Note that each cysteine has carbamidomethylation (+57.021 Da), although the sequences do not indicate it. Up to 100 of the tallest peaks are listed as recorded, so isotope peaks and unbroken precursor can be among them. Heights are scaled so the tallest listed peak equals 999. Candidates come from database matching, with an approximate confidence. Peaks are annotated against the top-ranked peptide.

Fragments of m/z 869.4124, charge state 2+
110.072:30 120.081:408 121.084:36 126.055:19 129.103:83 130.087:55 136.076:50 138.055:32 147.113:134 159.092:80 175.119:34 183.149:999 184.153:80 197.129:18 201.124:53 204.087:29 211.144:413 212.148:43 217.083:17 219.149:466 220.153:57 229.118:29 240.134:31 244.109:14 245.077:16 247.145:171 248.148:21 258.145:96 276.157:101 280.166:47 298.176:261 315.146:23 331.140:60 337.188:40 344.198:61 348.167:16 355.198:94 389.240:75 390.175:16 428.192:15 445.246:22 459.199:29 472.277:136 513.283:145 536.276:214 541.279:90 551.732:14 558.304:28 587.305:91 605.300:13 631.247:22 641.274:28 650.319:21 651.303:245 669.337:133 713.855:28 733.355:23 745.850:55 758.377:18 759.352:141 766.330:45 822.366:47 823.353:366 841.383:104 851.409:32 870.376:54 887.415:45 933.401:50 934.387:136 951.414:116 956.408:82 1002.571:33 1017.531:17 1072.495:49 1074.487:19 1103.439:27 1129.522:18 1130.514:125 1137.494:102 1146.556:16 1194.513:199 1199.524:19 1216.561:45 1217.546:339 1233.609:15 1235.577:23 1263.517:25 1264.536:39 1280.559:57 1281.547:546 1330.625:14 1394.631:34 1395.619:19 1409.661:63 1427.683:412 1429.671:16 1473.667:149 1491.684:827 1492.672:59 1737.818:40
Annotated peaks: 147.113: y1 +K, 276.157: y2 +E, 389.240: y3 +I, 536.276: y4 +M[Oxidation], 651.303: y5 +N[Deamidated], 766.330: y6 +D, 823.353: y7 +G, 951.414: y8 +Q, 1137.494: y9 +W, 1194.513: y10 +G, 1281.547: y11 +S, 641.274: y11²⁺, 1394.631: y12 +I, 1491.684: y13 +P, 247.145: b2 +FV, 344.198: b3 +P, 129.103: y1-H2O, 130.087: y1-NH3, 258.145: y2-H2O, 472.277: y4-CH4SO, 587.305: y5-CH4SO, 759.352: y7-CH4SO, 887.415: y8-CH4SO, 933.401: y8-H2O, 934.387: y8-NH3, 1130.514: y10-CH4SO, 1217.546: y11-CH4SO, 1330.625: y12-CH4SO, 1427.683: y13-CH4SO, 1473.667: y13-H2O, 219.149: a2, 1737.818: precursor, 183.149: PI-CO internal, 197.129: VP internal, 201.124: IS internal, 211.144: PI internal, 244.109: GW internal, 280.166: PIS-H2O internal, 298.176: PIS internal, 315.146: WQ internal, 331.140: SGW internal, 355.198: PISG internal, 459.199: SGWQ internal, 541.279: PISGW internal, 669.337: PISGWQ internal, 120.081: imm(F), 159.092: imm(W), 121.084: imm(F) isotope, 184.153: PI-CO internal isotope, 212.148: PI internal isotope, 220.153: a2 isotope, 248.148: b2 isotope
Possible peptides:
#1 FVPISGWQGDN[Deamidated]M[Oxidation]IEK: very strong, 99%
PTMs: deamidation on N11 and oxidation on M12
Chemical formula: C78H116N18O25S
Monoisotopic mass: 1736.8080 Da
Error: +1.3 ppm
Intensity explained: 84%
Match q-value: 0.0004
Precursor neutral mass: 1736.810 Da
Order not shown by the fragments: F1-V2

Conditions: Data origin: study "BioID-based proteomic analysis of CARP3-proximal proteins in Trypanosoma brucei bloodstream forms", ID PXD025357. Sample from Trypanosoma brucei. Experimental condition: material: cells; time: bloodstream form. Protein cleavage by trypsin. Tandem mass spectra were obtained on Q Exactive. Multiply charged fragments may be listed at their singly charged m/z, since the data were charge-deconvoluted.